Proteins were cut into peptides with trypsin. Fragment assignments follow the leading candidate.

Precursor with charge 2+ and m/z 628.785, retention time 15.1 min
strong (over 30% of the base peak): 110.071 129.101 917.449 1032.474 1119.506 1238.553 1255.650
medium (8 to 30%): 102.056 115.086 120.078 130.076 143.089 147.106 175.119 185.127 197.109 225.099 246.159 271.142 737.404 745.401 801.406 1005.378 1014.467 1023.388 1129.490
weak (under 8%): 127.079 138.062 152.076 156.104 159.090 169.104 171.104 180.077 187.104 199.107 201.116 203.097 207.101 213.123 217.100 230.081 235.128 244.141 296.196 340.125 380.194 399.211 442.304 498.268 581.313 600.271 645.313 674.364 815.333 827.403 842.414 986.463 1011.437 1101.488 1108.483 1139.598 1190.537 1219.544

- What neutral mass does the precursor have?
  Neutral mass = 2 × (m/z − 1.00728) = 1255.555 Da.

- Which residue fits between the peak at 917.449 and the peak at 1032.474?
  The two peaks differ by 115.025; this matches asparagine (N) with deamidation, residue mass 115.027.

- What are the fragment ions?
  imm E	102.056
imm H	110.071
imm W	159.090
y1	175.119
b2	225.099
y2	246.159
b3	340.125
y5	674.364
y6	745.401
y7-H2O	842.414
y8	917.449
y9-H2O	1014.467
y9	1032.474
y10-H2O	1101.488
y10	1119.506

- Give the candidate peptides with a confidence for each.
  HSN(+0.98)GDAWLEAR
Posterior probability: 99%

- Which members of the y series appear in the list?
  y1, y2, y5, y6, y8, y9 and y10.

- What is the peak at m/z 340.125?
  The ion at m/z 340.125 is b3, corresponding to the first 3 residues (HSN), charge 1+.